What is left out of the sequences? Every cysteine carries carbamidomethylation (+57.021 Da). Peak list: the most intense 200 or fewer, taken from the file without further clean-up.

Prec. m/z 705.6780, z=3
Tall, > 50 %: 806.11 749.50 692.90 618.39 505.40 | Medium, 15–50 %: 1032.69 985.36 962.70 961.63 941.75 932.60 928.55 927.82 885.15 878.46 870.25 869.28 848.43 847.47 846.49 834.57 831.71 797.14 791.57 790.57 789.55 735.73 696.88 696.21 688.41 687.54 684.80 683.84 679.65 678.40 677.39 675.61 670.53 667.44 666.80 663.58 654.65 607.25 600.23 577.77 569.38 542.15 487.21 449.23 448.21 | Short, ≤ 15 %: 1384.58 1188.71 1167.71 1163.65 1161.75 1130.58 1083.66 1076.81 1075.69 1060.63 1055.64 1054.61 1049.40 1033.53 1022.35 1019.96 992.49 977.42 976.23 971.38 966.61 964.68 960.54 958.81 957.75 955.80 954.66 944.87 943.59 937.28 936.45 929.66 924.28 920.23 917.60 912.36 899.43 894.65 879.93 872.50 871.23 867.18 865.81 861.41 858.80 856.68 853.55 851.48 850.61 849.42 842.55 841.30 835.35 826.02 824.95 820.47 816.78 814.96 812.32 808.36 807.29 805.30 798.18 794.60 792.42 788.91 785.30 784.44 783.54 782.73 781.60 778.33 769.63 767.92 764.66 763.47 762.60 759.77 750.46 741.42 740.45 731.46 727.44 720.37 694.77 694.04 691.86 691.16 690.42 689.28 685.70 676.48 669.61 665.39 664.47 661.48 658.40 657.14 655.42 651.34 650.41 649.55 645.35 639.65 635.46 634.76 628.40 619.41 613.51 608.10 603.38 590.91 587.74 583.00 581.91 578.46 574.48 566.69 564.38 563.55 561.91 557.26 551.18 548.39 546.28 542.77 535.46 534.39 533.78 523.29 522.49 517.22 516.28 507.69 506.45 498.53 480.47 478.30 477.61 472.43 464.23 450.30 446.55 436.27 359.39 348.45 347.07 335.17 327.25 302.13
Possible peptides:
  RYELDNYEADDIIGTLSK (confidence 99%)
Calculated mass: 2114.0168 Da
Precursor error: -2.2 ppm
Explained intensity: 27%
Bond coverage: 11 of 17
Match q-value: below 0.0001
Protein's organism: Staphylococcus aureus
Precursor neutral mass: 2114.012 Da
Order taken from the database: R1-D5, G14-T15, S17-K18
Peak identities: 505.40 (y5), 618.39 (y6 +I), 731.46 (y7 +I), 846.49 (y8 +D), 961.63 (y9 +D), 1032.69 (y10 +A), 1161.75 (y11 +E), 677.39 (b5), 791.57 (b6 +N), 1083.66 (b8 +YE), 635.46 (b10^2 +AD), 1384.58 (b11 +D), 692.90 (b11^2), 749.50 (b12^2 +I), 806.11 (b13^2 +I), 885.15 (b15^2 +GT), 941.75 (b16^2 +L), 797.14 (b13-H2O^2), 506.45 (y5 M+1), 619.41 (y6 M+1), 792.42 (b6 M+1), 1033.53 (y10 M+1)

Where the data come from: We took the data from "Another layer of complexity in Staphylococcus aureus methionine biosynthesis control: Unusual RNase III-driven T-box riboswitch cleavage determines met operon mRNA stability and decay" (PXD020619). The specimen is from Staphylococcus aureus subsp. aureus str. Newman. Recorded for this sample: strain: Newman; material: cells; medium: chemically defined medium without methionine; treatment: methionine addition after methionine deprivation; dose: 10 mM methionine; time: 240 min after methionine addition; method: Orbitrap Elite, label-free. Peptides were generated by digestion with trypsin. The method of fragmentation was CID. Fragment m/z values are accurate only to about 0.5.